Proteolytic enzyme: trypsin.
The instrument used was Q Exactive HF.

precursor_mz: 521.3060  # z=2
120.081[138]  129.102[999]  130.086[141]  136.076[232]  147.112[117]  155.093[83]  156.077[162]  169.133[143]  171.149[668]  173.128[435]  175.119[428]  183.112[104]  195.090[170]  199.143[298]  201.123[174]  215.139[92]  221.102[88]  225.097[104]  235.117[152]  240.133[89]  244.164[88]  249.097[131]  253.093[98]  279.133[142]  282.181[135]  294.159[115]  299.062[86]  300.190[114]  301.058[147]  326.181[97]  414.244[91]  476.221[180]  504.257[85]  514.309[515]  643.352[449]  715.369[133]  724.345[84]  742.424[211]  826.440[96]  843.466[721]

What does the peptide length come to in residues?
Peptide length = 10 residues.

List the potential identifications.
VVTVEGPRGK
Assignment confidence: 0.99

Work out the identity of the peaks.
{"147.112": "y1", "514.309": "y5", "643.352": "y6", "742.424": "y7", "843.466": "y8", "199.143": "b2", "300.190": "b3", "129.102": "y1-18", "130.086": "y1-17", "826.440": "y8-17", "282.181": "b3-18", "171.149": "a2", "173.128": "internal VT-28", "183.112": "internal VT-18", "201.123": "internal VT"}

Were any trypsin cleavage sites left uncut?
1 missed, following R8.